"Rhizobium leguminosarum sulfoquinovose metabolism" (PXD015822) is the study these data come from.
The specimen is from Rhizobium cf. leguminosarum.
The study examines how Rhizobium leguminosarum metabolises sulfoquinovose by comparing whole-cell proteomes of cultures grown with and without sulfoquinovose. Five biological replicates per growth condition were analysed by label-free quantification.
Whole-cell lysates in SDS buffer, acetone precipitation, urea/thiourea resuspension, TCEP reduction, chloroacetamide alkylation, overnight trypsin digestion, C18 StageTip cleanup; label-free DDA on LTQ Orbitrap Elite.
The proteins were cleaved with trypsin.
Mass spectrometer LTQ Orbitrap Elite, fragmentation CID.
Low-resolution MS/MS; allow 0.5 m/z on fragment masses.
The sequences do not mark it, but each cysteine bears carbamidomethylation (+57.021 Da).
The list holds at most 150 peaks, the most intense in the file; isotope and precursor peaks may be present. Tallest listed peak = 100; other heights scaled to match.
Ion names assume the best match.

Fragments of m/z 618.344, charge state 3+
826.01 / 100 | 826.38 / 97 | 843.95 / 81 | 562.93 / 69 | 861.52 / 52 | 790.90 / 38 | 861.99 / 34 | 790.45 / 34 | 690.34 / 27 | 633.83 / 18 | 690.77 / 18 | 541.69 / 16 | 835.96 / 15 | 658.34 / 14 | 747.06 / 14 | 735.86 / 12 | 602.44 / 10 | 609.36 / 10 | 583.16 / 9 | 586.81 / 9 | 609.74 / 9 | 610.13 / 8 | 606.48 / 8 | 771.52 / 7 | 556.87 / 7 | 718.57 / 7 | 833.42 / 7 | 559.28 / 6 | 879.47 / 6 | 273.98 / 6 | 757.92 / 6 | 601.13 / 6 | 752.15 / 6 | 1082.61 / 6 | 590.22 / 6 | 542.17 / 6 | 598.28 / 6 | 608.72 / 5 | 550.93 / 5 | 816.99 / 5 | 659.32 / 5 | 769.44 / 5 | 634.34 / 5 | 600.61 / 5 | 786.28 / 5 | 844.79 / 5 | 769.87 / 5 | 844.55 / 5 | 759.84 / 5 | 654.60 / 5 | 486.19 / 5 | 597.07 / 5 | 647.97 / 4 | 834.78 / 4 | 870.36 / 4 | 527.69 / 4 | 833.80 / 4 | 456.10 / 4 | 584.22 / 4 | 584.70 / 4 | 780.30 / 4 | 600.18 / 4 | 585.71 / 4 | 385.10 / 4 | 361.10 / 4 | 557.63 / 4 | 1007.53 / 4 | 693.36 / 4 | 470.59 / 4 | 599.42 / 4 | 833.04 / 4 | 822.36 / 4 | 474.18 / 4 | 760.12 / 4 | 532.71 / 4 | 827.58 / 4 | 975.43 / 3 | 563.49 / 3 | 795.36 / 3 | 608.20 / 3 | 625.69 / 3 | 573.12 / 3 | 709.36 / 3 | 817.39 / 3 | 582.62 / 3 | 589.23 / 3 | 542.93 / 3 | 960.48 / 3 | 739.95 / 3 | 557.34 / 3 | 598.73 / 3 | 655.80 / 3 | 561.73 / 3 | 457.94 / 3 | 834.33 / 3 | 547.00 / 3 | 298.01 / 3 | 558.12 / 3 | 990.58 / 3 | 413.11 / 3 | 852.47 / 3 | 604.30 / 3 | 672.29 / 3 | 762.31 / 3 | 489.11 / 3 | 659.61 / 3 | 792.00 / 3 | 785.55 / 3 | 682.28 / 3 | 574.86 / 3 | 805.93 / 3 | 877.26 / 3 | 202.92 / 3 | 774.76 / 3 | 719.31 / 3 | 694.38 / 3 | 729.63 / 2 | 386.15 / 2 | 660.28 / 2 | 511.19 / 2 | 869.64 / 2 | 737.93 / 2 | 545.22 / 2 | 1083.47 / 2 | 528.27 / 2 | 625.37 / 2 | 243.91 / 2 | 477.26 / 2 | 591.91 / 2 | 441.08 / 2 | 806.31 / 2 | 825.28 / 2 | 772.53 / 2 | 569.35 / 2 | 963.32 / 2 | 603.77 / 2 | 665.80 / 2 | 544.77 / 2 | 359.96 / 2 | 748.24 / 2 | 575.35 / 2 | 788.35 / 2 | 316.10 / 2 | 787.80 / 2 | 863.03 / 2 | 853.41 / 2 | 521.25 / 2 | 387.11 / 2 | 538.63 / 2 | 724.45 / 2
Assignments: 361.10 b4, 474.18 b5, 541.69 b10 2+, 583.16 y10 2+, 633.83 y11 2+, 658.34 y6, 659.32 y6 iso1, 690.34 y12 2+, 747.06 y13 2+, 771.52 y7, 772.53 y7 iso1, 790.90 y14 2+, 826.01 y15 2+, 861.52 y16 2+, 1082.61 b10, 1083.47 b10 iso1
Possible peptides:
#1 MAASLITHEQIVTTLPK 99%
PTMs: none
Chemical formula: C82H141N21O25S
Calculated monoisotopic mass: 1852.0128 Da
Backbone bonds with an ion: 9 of 16